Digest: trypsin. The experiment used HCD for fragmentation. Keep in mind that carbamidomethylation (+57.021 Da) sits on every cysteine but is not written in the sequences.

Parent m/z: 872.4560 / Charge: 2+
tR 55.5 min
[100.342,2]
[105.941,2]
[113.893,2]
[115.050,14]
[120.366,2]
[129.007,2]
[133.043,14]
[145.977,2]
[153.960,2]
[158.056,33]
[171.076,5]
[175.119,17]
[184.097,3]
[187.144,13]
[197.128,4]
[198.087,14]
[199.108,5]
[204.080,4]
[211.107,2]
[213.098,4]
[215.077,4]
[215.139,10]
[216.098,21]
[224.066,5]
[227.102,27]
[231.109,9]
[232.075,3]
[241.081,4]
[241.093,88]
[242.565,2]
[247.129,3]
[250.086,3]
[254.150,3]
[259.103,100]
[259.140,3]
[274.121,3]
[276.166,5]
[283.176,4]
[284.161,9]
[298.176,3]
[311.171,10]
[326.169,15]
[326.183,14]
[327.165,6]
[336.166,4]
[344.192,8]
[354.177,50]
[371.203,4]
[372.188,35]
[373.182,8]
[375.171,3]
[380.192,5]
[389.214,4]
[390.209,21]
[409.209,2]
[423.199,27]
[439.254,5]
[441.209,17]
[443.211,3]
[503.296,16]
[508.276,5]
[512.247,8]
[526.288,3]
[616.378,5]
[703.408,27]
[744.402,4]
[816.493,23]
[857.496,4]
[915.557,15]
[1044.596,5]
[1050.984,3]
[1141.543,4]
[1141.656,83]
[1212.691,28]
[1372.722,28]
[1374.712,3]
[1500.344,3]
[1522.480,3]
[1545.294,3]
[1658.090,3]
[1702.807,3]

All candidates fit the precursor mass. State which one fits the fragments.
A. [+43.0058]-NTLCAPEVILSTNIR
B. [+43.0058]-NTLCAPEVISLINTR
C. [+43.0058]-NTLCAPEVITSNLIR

Choose B, [+43.0058]-NTLCAPEVISLINTR.

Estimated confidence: 99%
Ion assignments:
m/z 175.119: y1 +R
m/z 276.166: y2 +T
m/z 390.209: y3 +N
m/z 503.296: y4 +I
m/z 616.378: y5 +L
m/z 703.408: y6 +S
m/z 816.493: y7 +I
m/z 915.557: y8 +V
m/z 1044.596: y9 +E
m/z 1141.656: y10 +P
m/z 1212.691: y11 +A
m/z 1372.722: y12 +C
m/z 158.056: b1 +[+43.0058]-N
m/z 259.103: b2 +T
m/z 372.188: b3 +L
m/z 259.140: y2-NH3
m/z 373.182: y3-NH3
m/z 241.093: b2-H2O
m/z 354.177: b3-H2O
m/z 231.109: a2
m/z 344.192: a3
m/z 187.144: internal TL-CO
m/z 197.128: internal TL-H2O
m/z 198.087: internal NT-H2O
m/z 199.108: internal PE-CO
m/z 204.080: internal CA-CO
m/z 215.139: internal TL
m/z 216.098: internal NT
m/z 227.102: internal PE
m/z 232.075: internal CA
m/z 274.121: internal LC
m/z 326.169: internal PEV
m/z 375.171: internal TLC
m/z 439.254: internal PEVI
m/z 526.288: internal PEVIS
m/z 133.043: imm C(cam)